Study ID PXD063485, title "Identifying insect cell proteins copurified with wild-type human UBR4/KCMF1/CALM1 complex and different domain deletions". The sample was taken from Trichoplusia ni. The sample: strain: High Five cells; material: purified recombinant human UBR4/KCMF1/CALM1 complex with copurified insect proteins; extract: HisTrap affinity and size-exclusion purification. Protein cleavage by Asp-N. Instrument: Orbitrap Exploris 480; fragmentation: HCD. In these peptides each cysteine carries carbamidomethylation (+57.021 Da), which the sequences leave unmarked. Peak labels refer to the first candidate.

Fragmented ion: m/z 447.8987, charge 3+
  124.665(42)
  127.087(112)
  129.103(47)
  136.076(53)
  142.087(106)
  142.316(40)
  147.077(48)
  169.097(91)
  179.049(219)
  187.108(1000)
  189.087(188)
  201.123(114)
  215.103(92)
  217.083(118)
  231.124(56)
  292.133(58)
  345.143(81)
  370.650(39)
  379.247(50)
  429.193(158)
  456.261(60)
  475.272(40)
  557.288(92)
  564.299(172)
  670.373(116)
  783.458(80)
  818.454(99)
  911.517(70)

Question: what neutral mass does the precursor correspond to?
Result 1340.674 Da; calc: (m/z − 1.00728) × 3.

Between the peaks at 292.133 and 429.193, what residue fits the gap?
The gap equals 137.060 and corresponds to histidine (H), which has a residue mass of 137.059.

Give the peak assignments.
y1 +C 179.05; y2 +L 292.13; y3 +H 429.19; y4 +K 557.29; y5 +I 670.37; y6 +L 783.46; y7 +Q 911.52; y7++ 456.26; y9++ +SE 564.30; b2 +DV 215.10; a2 187.11; SE-CO internal 189.09; SE internal 217.08; SEQ internal 345.14; IKH internal 379.25

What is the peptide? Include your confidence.
DVSEQLIKHLC (high, 99%)

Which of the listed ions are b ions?
b2.

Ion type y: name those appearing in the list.
y1, y2, y3, y4, y5, y6, y7 and y9.

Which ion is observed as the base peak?
The ion a2 accounts for m/z 187.108: the first 2 residues (DV), charge 1+, minus CO.